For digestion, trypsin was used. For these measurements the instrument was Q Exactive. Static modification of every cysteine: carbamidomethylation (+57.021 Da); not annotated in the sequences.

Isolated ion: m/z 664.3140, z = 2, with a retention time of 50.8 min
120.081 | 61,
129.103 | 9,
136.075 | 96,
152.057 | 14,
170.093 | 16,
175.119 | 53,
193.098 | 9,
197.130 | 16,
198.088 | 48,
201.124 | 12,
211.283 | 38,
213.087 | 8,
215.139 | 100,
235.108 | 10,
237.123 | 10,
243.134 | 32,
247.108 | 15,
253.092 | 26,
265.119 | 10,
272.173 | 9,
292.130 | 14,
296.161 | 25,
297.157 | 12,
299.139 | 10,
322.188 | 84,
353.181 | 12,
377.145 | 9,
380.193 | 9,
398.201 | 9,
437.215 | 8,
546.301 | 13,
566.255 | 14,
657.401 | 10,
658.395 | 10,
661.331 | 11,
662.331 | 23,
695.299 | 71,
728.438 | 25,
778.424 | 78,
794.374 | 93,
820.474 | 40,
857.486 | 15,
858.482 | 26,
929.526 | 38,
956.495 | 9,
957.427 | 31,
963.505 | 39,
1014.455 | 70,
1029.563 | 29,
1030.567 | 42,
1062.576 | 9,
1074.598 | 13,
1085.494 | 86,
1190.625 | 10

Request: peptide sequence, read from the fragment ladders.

The precursor at m/z 664.3140, charge 2+, has a neutral mass of 1326.613 Da.

y series, read from the C-terminus, starting from water plus a proton (19.018):
y1 175.119: +156.101 = R
y2 322.188: +147.069 = F
y3 437.215: +115.027 = D
y4 566.255: +129.040 = E
y5 695.299: +129.044 = E
y6 794.374: +99.075 = V
y7 957.427: +163.053 = Y
y8 1014.455: +57.028 = G
y9 1085.494: +71.039 = A
Mass difference, last y ion to MH+: 242.13 = a gap (could be E + L/I, or K + N, in either order)

These singly charged ions give only part of the sequence: [242.13]AGYVEEDFR.

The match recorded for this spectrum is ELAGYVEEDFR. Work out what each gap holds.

EL accounts for the 242.13 gap (calc. 242.127).
The peptide's calculated mass is 1326.609 Da.

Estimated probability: 99%
Fragment annotation: imm F 120.081, imm Y 136.075, y1 175.119, a2 215.139, b2 243.134, internal-AGY 292.130, b3-H2O 296.161, y2 322.188, b4-H2O 353.181, y3 437.215, y4 566.255, y5 695.299, y6 794.374, y7 957.427, y8 1014.455, y9 1085.494